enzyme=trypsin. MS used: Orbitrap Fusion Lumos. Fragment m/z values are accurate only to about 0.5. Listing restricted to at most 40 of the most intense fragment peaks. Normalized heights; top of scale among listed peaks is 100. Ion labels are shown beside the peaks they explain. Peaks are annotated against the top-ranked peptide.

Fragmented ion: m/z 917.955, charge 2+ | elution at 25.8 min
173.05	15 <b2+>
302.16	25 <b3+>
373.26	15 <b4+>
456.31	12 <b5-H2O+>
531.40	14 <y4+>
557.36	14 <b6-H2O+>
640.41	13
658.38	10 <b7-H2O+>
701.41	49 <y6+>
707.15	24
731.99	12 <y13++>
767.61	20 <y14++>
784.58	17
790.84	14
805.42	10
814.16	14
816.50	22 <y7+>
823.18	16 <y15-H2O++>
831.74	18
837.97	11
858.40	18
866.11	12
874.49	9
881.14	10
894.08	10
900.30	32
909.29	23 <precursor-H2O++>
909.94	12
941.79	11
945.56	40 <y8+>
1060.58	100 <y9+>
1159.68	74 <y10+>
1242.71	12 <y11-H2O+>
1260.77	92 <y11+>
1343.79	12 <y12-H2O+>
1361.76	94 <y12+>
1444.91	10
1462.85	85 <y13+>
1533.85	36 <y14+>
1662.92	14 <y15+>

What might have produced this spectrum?
TAEATTTVDEDGIRVEK - 0.99

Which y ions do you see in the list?
y4, y6, y7, y8, y9, y10, y11, y12, y13, y14 and y15.